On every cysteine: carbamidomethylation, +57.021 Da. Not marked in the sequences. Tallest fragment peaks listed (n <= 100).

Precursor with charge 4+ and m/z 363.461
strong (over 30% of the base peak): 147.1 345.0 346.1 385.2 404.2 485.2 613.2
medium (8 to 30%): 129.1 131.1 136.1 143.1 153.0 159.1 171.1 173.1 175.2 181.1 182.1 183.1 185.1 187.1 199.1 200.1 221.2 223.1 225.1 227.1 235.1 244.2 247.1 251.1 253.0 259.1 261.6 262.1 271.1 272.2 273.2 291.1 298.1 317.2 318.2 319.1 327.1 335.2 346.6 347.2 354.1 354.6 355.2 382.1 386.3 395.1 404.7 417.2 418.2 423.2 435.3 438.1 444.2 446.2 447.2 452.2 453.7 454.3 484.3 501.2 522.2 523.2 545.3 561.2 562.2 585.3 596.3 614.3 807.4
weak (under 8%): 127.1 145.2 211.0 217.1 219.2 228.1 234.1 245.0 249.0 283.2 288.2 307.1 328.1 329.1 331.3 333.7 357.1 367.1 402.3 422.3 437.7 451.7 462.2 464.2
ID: KAM[+15.9949]VVVGDLHPLR
Posterior probability: 99%
Calculated monoisotopic mass: 1449.8126 Da; Bond coverage: 7 of 12; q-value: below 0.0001; Species: Mus musculus; Order not fixed by the main ion series: K1-V4, G7-L9
Fragment matches: 385.2 -> y3, 404.2 -> y7^2, 175.2 -> y1, 522.2 -> y4, 446.2 -> b4, 453.7 -> y8^2, 386.3 -> y3+i, 807.4 -> y7, 545.3 -> b5, 523.2 -> y4+i, 288.2 -> y2

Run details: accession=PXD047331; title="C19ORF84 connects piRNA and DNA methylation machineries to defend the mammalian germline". Taxon: Mus musculus. Enzyme used for proteolysis: trypsin. The fragmentation method was HCD, and the measurements were made on Orbitrap Fusion Lumos. Fragment masses are of low resolution, good to about 0.5 m/z.